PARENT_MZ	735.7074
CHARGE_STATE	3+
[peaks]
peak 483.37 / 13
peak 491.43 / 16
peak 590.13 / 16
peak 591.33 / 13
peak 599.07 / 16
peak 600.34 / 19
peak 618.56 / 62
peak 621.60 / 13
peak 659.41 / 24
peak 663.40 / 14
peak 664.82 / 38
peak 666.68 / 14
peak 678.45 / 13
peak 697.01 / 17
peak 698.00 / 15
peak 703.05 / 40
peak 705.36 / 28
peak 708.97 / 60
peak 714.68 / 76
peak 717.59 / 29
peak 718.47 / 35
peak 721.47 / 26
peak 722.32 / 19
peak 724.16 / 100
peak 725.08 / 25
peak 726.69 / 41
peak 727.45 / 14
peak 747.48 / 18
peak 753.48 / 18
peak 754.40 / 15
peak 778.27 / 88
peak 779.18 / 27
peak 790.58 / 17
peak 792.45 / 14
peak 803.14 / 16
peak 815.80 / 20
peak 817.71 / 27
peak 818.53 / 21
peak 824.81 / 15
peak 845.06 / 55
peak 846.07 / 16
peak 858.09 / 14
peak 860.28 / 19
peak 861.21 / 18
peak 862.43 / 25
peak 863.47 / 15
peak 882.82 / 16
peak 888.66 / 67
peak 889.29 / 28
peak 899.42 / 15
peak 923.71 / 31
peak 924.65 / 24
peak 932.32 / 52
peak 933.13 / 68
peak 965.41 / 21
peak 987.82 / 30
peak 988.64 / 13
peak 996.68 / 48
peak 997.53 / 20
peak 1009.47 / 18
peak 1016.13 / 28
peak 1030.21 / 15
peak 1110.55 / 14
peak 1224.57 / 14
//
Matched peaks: 932.32: y15^2, 996.68: y16^2, 664.82: y16^3, 923.71: b15^2 or y15-18^2, 705.36: b6, 1016.13: b17^2, 862.43: y7, 600.34: y5, 860.28: b14^2, 747.48: y6, 1009.47: y8, 491.43: b8^2, 599.07: b10^2, 863.47: y7 M+1, 1224.57: y10, 1110.55: y9
Interpretation: NVKPEHYLNTM(ox)DFLQAIR (99%)
Elemental formula: C98H153N27O29S; Monoisotopic mass: 2204.1048 Da; Backbone bonds with an ion: 11 of 17; Stretches of unproven order: N1-V2, P4-H6, Y7-L8, Q15-I17

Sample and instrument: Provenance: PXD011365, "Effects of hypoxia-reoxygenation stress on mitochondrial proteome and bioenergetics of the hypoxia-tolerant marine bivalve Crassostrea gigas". Taxon: Magallana gigas. Sample details: material: gill mitochondria; extract: phosphoprotein-enriched mitochondrial proteins. The digest was prepared with trypsin. Expect fragment mass errors of up to 0.5 m/z.